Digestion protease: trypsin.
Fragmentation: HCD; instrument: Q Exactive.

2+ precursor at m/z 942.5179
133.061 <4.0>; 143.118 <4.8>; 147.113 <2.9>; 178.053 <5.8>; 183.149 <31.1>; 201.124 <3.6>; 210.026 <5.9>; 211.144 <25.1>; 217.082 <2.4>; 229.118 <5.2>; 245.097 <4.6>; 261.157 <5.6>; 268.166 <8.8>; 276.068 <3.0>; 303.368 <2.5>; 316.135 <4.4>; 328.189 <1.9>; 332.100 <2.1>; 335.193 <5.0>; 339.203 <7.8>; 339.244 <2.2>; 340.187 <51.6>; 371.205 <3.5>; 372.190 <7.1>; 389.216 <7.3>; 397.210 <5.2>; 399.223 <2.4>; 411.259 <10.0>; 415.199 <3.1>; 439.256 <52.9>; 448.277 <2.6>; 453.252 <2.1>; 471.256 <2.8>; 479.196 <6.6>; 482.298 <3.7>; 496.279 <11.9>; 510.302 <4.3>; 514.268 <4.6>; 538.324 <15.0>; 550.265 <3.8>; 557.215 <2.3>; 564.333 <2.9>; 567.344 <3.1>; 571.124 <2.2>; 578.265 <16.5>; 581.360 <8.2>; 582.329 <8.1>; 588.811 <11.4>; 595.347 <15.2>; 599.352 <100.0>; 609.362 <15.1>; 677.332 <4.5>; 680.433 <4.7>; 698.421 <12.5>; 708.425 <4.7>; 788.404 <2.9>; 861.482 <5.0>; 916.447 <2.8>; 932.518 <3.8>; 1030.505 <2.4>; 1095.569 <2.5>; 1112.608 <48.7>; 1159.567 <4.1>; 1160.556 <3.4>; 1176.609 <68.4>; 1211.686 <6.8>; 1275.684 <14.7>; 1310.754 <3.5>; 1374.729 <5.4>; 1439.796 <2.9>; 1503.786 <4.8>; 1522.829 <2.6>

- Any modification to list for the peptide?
  Yes, list oxidation on M9.

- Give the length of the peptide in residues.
  It has 17 residues.

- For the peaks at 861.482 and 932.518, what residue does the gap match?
  The spacing of 71.036 matches alanine (A), whose residue mass is 71.037.

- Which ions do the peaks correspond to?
  a2 143.118, y1 147.113, int(IP-CO) 183.149, int(EV-CO) 201.124, int(IP) 211.144, int(EV) 229.118, int(PM(+15.99)) 245.097, y2 261.157, b3 268.166, int(PM(+15.99)A) 316.135, int(EVV) 328.189, int(PIQ) 339.203, int(PIE) 340.187, y3-H2O 371.205, y3-NH3 372.190, y3 389.216, int(VPM(+15.99)A) 415.199, int(PIEV) 439.256, int(PM(+15.99)AY) 479.196, a5 482.298, b5 510.302, int(PIEVV) 538.324, int(PM(+15.99)AYV) 578.265, y5-NH3 582.329, y10^2 588.811, y5 599.352, b6 609.362, a7 680.433, y6 698.421, b7 708.425, y7 861.482, y8 932.518, y10-CH4SO 1112.608, y10-NH3 1159.567, y10 1176.609, y11-CH4SO 1211.686, y11 1275.684, y12-CH4SO 1310.754, y12 1374.729, y13-CH4SO 1439.796, y13 1503.786

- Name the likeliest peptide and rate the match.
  {"GIPIEVVPM(+15.99)AYVPIQNK": "99%"}

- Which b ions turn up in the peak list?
  b3, b5, b6 and b7.

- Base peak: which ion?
  Assignment for m/z 599.352: y5, i.e. the last 5 residues (PIQNK), charge 1+.